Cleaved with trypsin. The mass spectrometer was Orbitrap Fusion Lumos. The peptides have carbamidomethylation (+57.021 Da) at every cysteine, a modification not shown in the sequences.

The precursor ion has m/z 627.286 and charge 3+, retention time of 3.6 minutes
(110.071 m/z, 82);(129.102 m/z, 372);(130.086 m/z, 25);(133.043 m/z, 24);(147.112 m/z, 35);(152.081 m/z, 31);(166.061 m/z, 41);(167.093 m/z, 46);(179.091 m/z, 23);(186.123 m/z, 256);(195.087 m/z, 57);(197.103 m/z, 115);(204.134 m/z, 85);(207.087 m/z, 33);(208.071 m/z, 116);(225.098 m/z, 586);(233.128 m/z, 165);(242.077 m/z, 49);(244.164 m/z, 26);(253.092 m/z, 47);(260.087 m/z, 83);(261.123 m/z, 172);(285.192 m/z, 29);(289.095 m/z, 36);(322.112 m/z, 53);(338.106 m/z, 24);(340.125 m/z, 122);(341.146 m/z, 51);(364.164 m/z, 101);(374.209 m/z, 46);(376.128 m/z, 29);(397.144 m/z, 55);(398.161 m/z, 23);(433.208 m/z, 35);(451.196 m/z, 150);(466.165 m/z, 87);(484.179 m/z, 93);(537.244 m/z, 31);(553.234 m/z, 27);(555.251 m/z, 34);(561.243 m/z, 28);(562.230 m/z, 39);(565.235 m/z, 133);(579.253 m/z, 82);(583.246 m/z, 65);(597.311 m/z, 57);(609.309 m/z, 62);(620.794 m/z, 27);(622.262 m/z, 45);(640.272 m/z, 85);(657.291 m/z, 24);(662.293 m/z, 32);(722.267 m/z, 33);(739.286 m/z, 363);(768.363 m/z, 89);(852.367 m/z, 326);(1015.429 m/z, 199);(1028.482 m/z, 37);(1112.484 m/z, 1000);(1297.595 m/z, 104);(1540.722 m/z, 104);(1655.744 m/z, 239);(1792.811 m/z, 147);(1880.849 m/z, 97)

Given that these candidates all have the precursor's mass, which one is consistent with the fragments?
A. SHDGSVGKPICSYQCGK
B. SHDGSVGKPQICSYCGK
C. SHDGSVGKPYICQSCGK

Choose C, SHDGSVGKPYICQSCGK. Matches (b and y ions) = 18 for A, 18 for B and 23 for C.

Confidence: 0.99
Marked peaks:
110.071,immonium H
129.102,y1-H2O
130.086,y1-NH3
133.043,immonium C(cam)
147.112,y1
186.123,y2-H2O
197.103,a2
204.134,y2
207.087,b2-H2O
225.098,b2
233.128,int. PY-CO
242.077,int. DGS-H2O
253.092,int. HD
260.087,int. DGS
261.123,int. PY
285.192,int. VGK
289.095,int. CQ
322.112,b3-H2O
340.125,b3
364.164,y3
374.209,int. PYI
376.128,int. CQS
397.144,b4
433.208,b9 2+
451.196,y4
466.165,b5-H2O
484.179,b5
555.251,a6
561.243,y5-H2O
562.230,y5-NH3
565.235,b6-H2O
579.253,y5
583.246,b6
620.794,y10 2+
622.262,b7-H2O
640.272,b7
662.293,int. PYICQ
722.267,y6-NH3
739.286,y6
768.363,b8
852.367,y7
1015.429,y8
1028.482,b10
1112.484,y9
1297.595,y11
1540.722,y14
1655.744,y15
1792.811,y16